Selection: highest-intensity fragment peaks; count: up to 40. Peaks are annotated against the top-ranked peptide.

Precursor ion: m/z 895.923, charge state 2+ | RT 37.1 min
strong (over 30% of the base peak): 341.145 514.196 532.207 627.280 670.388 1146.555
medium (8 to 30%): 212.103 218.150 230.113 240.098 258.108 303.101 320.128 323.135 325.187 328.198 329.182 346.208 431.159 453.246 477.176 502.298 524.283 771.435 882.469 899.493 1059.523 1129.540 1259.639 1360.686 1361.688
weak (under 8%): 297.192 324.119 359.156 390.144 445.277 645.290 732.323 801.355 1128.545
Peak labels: y2 = 218.150, y3 = 346.208, y4 = 445.277, y5 = 502.298, y7 = 670.388, y8 = 771.435, y9 = 899.493, y10 = 1059.523, y11 = 1146.555, y12 = 1259.639, y13 = 1360.686, b2 = 303.101, b3 = 431.159, b4 = 532.207, b5 = 645.290, b6 = 732.323, y3-H2O = 328.198, y3-NH3 = 329.182, y9-NH3 = 882.469, y11-H2O = 1128.545, y11-NH3 = 1129.540, b4-H2O = 514.196, b5-H2O = 627.280, int QT-H2O = 212.103, int QT = 230.113, int EQ-H2O = 240.098, int EQ = 258.108, int PAGV = 325.187, int EQT-H2O = 341.145, int EQT = 359.156, int C[+57.0215]QT = 390.144, int PAGVQ = 453.246, int SC[+57.0215]QT = 477.176, int PAGVQA = 524.283, y13 isotope = 1361.688
Peptide: [+42.0106]-MEQTLSC[+57.0215]QTPAGVQAK [0.99]
Modifications: acetylation on the N-terminus and carbamidomethylation on C7
Molecular formula: C73H123N21O27S2
Theoretical neutral mass: 1789.8339 Da
Explained intensity: 94%
Organism: Chaetomium thermophilum
Precursor neutral mass: 1789.831 Da

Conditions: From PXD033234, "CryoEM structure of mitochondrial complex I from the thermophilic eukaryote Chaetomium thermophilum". Sample: Thermochaetoides thermophila. Mitochondrial complex I was purified from the thermophilic fungus Chaetomium thermophilum for a cryo-EM structure study. A single proteomic run checks the protein composition of the purified complex. Experimental condition: material: purified mitochondrial complex I. The protease used was trypsin. Fragmentation was carried out by HCD, with Orbitrap Fusion Lumos as the instrument.